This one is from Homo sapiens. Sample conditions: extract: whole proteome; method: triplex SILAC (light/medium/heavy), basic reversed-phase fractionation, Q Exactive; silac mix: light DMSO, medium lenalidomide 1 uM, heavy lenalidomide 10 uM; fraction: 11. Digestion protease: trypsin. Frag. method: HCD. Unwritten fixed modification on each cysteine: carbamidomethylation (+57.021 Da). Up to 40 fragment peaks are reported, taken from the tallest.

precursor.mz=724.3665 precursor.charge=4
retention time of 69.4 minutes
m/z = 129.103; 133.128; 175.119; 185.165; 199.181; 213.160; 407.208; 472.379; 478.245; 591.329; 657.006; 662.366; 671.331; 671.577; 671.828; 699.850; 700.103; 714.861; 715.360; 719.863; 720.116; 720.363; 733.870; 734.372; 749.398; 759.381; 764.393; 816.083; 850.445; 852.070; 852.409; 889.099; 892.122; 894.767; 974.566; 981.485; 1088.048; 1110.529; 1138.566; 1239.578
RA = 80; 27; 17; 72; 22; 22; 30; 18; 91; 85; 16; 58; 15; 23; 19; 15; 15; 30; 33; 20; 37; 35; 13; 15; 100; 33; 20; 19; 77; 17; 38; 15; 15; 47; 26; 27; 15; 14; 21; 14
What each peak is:
175.119,y(1) +R
407.208,y(3) +TM
478.245,y(4) +A
591.329,y(5) +L
662.366,y(6) +A
749.398,y(7) +S
850.445,y(8) +T
981.485,y(9) +M
1110.529,y(10) +E
1239.578,y(11) +E
733.870,y(13)++ +VK
852.070,y(21)+++
894.767,y(22)+++ +K
671.331,y(22)++++
213.160,b(2) +VL
714.861,b(11)++
764.393,b(12)++ +V
185.165,a(2)
719.863,precursor-H2O++++
720.116,precursor-NH3++++
671.577,y(22)++++ M+1
671.828,y(22)++++ M+2
715.360,b(11)++ M+1
720.363,precursor-NH3++++ M+1
734.372,y(13)++ M+1
852.409,y(21)+++ M+1
Sequence: VLKEDKERWEDVKEEMTSALATMR (99%)
Modified residues: none | Calculated mass: 2893.4314 Da | Mass error: +1.9 ppm | Intensity explained: 74% | Species: Homo sapiens | Order not shown by the fragments: V1-L2, E4-D11, T22-M23